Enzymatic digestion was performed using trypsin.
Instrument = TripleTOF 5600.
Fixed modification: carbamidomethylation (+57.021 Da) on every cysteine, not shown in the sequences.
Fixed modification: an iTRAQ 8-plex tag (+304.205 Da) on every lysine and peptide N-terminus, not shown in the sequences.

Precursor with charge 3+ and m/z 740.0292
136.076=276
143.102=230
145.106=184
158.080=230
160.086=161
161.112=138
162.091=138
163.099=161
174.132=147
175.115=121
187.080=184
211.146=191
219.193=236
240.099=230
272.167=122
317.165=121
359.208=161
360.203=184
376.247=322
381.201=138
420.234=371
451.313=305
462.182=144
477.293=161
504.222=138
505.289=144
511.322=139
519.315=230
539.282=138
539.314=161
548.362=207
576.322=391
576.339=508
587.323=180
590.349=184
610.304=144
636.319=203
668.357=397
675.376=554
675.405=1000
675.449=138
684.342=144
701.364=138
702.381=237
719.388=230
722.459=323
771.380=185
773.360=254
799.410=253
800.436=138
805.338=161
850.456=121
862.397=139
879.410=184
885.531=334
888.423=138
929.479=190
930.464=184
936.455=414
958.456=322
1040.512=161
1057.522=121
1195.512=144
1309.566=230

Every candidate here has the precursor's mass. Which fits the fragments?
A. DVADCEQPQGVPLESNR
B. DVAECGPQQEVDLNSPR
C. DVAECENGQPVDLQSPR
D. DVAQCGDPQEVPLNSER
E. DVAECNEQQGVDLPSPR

The answer is DVAECGPQQEVDLNSPR, option B.

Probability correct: 0.99
Ions assigned: 272.17 = y2, 359.21 = y3, 701.36 = y6, 800.44 = y7, 929.48 = y8, 1057.52 = y9, 420.23 = b1, 519.32 = b2, 590.35 = b3, 719.39 = b4, 879.41 = b5, 936.46 = b6, 684.34 = y6-NH3, 1040.51 = y9-NH3